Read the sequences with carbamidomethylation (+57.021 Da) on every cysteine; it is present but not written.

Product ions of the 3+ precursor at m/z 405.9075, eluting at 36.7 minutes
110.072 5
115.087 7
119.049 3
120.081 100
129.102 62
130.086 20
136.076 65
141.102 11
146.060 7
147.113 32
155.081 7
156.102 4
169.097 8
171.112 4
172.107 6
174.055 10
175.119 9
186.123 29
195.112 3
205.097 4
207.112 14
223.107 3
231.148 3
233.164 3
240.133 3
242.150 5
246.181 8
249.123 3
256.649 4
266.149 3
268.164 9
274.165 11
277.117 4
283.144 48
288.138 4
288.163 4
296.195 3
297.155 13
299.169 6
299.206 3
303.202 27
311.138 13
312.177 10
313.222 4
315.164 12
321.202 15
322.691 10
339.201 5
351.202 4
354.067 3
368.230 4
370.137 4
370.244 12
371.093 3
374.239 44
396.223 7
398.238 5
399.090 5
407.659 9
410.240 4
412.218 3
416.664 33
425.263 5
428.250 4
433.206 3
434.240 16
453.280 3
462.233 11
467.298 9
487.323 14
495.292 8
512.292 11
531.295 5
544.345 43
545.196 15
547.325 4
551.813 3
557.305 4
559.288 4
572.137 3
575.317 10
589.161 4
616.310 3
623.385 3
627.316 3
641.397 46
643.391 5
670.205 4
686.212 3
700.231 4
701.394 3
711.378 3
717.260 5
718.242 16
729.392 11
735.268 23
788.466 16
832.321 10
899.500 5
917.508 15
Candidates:
  [+42.0106]-KKEFPGLAGVK, probability 0.99
Modifications: acetylation on the N-terminus | Formula: C57H94N14O15 | Matched intensity: 48% | Bond coverage: 10 of 10 | Protein match: Thioredoxin domain-containing protein 5 (TXNDC5, Q8NBS9) | Location: 365-375 | Protein's organism: Homo sapiens | Precursor neutral mass: 1214.701 Da | Residues the ladder does not order: none
Interpreted peaks: y1 +K = 147.113; y2 +V = 246.181; y3 +G = 303.202; y4 +A = 374.239; y5 +L = 487.323; y6 +G = 544.345; y7 +P = 641.397; y7++ = 321.202; y8 +F = 788.466; y9 +E = 917.508; b1 +[+42.0106]-K = 171.112; b2 +K = 299.206; b3 +E = 428.250; b4 +F = 575.317; b4++ = 288.163; b6 +PG = 729.392; y1-H2O = 129.102; y1-NH3 = 130.086; y9-H2O = 899.500; b2-H2O++ = 141.102; b3-H2O = 410.240; b4-H2O = 557.305; b6-H2O = 711.378; a4 = 547.325; a6 = 701.394; internal-GLA = 242.150; internal-PGL = 268.164; internal-GLAG = 299.169; internal-PGLA = 339.201; internal-PGLAG = 396.223; internal-PGLAGV = 495.292; imm. F = 120.081

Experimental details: The origin of the sample is Homo sapiens. The peptide ions were fragmented by HCD.